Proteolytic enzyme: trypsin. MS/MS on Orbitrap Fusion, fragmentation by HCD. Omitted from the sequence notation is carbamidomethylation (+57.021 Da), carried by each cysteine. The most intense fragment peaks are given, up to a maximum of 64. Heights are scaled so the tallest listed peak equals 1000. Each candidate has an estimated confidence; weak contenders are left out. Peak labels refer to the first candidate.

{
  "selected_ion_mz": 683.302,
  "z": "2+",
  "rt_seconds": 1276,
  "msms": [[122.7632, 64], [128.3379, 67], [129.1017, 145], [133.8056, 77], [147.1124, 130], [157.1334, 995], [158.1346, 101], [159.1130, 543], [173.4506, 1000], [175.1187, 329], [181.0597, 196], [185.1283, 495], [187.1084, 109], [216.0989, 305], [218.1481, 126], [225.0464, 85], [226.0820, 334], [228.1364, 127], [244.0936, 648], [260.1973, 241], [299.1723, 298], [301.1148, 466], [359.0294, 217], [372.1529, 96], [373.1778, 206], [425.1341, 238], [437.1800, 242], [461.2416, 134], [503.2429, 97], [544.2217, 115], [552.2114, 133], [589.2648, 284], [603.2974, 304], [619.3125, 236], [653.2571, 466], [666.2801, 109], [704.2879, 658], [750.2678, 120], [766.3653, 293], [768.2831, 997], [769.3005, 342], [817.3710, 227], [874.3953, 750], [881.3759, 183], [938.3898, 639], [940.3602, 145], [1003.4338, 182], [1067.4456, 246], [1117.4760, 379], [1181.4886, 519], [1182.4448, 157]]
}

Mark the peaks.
{"y1 +R": 175.1187, "y3 +M(ox)D": 437.1800, "y4 +D": 552.2114, "y5 +T": 653.2571, "y6 +D": 768.2831, "y7 +I": 881.3759, "y8 +G": 938.3898, "y9 +E": 1067.4456, "y10 +N": 1181.4886, "b2 +AI": 185.1283, "b3 +N": 299.1723, "y6-CH4SO": 704.2879, "y6-H2O": 750.2678, "y7-CH4SO": 817.3710, "y8-CH4SO": 874.3953, "y9-CH4SO": 1003.4338, "y10-CH4SO": 1117.4760, "a2": 157.1334, "internal-NEG": 301.1148, "a2 M+1": 158.1346}

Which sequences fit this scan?
  AINEGIDTDM(ox)DR (99%)

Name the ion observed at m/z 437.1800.
m/z 437.1800 is labelled y3, which refers to the last 3 residues (MDR), charge 1+.

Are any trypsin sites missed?
No site was missed.

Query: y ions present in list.
y1, y3, y4, y5, y6, y7, y8, y9 and y10.

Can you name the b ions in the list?
b2 and b3.